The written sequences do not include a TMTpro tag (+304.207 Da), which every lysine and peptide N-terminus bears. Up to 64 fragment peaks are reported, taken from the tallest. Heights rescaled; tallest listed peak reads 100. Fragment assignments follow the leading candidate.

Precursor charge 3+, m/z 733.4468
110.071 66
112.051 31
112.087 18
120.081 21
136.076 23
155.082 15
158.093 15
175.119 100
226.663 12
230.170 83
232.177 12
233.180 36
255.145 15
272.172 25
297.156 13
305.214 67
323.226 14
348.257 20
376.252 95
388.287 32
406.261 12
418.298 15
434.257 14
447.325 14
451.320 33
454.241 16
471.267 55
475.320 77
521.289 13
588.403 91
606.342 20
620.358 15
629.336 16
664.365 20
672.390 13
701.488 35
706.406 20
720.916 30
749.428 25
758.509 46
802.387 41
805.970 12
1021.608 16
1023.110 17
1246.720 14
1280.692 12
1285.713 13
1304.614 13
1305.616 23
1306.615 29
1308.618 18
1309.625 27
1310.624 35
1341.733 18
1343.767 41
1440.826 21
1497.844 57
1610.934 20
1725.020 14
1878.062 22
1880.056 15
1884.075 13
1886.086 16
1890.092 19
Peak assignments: 112.087 imm(R-NH3) | 155.082 int GP | 158.093 y1-NH3 | 175.119 y1 | 255.145 y2-NH3 | 272.172 y2 | 297.156 int QAP | 305.214 tag ion | 348.257 a1 | 376.252 b1 | 447.325 a2 | 454.241 y4-NH3 | 471.267 y4 | 475.320 b2 | 588.403 b3 | 629.336 y6 | 672.390 y11++ | 701.488 b4 | 720.916 y12++ | 749.428 y13++ | 758.509 b5 | 805.970 y14++ | 1246.720 y10 | 1343.767 y11 | 1440.826 y12 | 1497.844 y13 | 1610.934 y14
Likeliest peptide: AVLLGPPGAGKGTQAPR (firm, 99%)
Formula: C86[13C]14H170N24[15N]4O26 | Calculated monoisotopic mass: 2197.3192 Da | From protein: Adenylate kinase 2, mitochondrial (AK2, P54819) | Position in protein: 18-34 | Species: Homo sapiens | Observed mass: 2197.319 Da | Order not fixed by the main ion series: G8-K11, G12-T13, Q14-A15

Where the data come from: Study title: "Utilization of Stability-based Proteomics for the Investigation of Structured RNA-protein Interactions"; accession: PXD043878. Biological source: Homo sapiens. Proteins were subjected to digestion with trypsin. Tandem mass spectra were obtained on Orbitrap Exploris 480 by means of HCD fragmentation.